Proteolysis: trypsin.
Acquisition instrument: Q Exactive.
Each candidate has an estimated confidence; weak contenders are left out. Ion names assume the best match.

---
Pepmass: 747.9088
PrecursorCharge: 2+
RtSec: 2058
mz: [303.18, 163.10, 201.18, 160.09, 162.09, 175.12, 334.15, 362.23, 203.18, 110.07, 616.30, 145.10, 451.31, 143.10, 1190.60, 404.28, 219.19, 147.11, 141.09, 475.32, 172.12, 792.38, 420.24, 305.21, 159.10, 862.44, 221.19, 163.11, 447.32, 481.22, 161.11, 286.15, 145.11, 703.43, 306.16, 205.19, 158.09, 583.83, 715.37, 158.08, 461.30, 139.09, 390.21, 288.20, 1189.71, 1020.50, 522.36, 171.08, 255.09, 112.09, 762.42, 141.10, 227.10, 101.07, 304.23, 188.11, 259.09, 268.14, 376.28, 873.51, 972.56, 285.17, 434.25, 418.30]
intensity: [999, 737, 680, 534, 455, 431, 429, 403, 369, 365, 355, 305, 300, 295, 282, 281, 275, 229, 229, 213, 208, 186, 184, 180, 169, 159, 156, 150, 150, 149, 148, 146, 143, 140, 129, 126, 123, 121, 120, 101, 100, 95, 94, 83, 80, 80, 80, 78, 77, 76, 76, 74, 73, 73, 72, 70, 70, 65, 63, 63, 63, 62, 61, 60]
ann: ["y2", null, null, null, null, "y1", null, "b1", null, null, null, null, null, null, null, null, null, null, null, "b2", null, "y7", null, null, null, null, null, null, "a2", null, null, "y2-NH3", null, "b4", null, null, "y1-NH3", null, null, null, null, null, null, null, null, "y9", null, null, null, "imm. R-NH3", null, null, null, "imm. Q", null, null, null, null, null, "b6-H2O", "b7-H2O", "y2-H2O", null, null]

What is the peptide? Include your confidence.
#1 [+304.2054]-GIIDSTVSDQR - 0.99

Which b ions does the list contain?
b1, b2 and b4.

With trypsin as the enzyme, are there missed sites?
Missed sites: 0.

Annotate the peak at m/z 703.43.
m/z 703.43: b4, the first 4 residues (GIID), charge 1+.